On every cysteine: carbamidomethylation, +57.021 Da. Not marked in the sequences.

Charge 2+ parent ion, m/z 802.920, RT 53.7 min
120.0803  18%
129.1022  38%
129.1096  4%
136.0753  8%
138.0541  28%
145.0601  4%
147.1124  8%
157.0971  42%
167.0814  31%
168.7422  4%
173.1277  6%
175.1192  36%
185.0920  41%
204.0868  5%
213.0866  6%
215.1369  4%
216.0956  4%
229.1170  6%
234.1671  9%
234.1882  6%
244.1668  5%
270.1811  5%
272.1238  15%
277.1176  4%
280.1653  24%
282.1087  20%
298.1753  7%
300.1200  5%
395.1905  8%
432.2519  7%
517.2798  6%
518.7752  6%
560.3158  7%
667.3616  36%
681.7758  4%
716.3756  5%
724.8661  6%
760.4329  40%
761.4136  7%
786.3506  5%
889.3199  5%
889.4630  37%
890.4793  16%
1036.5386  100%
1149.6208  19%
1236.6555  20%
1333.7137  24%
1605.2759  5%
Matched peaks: y1 +R at 175.12; y3 +KE at 432.25; y4 +Q at 560.32; y6 +SL at 760.43; y7 +E at 889.46; y8 +F at 1036.54; y8++ at 518.78; y9 +I at 1149.62; y10 +S at 1236.66; y11 +P at 1333.71; y11++ at 667.36; y12++ +D at 724.87; b1 +(+43.01)-L at 157.10; b2 +D at 272.12; a1 at 129.10; int(PS-H2O) at 167.08; int(PS) at 185.09; int(DP) at 213.09; int(FE) at 277.12; int(PSI-H2O) at 280.17; int(DPS-H2O) at 282.11; int(PSI) at 298.18; int(DPS) at 300.12; F immonium at 120.08
Call: (+43.01)-LDPSIFESLQKER (0.99)
Mods: carbamylation on the N-terminus | Formula: C70H113N19O24 | Calculated monoisotopic mass: 1603.8206 Da | Matched intensity: 78% | Bonds covered: 10 of 12 | From protein: RuvB-like 1 (RUVBL1, Q9Y265) | Residues: 172-184 | Organism: Homo sapiens | Observed mass: 1603.825 Da

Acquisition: Sample from Homo sapiens. Recorded for this sample: material: lung tissue; clinical group: lung squamous cell carcinoma tumor; method: label-free LC-MS/MS, Q Exactive, basic reversed-phase fractionation; fraction: bRPLC fraction 12. Enzyme used for proteolysis: trypsin. Fragmentation mode: HCD.